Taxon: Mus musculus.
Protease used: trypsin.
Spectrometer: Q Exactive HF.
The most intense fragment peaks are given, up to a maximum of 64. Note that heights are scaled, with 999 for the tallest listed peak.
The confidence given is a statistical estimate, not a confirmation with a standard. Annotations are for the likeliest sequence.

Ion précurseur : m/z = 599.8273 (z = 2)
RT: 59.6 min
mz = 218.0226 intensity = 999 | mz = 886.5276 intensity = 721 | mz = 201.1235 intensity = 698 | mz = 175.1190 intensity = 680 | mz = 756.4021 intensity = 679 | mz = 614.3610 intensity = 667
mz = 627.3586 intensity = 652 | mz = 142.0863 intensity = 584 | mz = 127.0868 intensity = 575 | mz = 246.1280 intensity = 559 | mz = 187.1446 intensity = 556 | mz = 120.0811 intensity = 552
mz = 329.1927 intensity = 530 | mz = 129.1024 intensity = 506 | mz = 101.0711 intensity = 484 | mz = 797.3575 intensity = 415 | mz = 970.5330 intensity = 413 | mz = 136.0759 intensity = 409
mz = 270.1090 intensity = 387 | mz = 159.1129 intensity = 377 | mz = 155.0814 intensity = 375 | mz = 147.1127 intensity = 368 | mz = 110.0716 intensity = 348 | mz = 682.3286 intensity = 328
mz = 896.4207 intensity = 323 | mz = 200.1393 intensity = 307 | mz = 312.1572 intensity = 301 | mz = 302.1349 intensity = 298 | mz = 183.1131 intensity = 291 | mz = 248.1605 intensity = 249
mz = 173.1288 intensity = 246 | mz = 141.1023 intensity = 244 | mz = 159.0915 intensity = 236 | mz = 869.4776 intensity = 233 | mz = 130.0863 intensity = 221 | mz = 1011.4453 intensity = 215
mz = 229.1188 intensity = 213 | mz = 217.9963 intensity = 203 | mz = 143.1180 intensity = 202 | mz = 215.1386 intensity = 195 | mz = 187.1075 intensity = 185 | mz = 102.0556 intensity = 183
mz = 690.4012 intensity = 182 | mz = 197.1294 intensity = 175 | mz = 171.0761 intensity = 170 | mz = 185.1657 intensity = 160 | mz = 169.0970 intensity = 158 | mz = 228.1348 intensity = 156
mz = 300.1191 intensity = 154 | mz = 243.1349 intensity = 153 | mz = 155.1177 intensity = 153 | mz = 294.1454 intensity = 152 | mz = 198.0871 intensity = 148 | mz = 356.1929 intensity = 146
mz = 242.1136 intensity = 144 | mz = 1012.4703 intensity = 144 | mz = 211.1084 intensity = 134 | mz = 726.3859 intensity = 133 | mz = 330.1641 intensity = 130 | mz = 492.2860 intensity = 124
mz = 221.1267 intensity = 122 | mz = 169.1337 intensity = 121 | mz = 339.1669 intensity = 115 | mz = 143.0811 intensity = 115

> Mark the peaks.
imm Q = 101.0711, a(1) = 102.0556, y(1) = 175.1190, a(2) = 201.1235, b(2)-H2O = 211.1084, b(2) = 229.1188, b(3)-H2O = 312.1572, y(3) = 329.1927, b(3) = 330.1641, y(6) = 627.3586, y(7) = 756.4021, y(8) = 869.4776, y(9) = 970.5330

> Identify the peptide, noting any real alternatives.
EVTIEGLQPGR (confidence 99%)

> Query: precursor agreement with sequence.
Compared with the calculated m/z (599.8250), the error amounts to +3.9 ppm.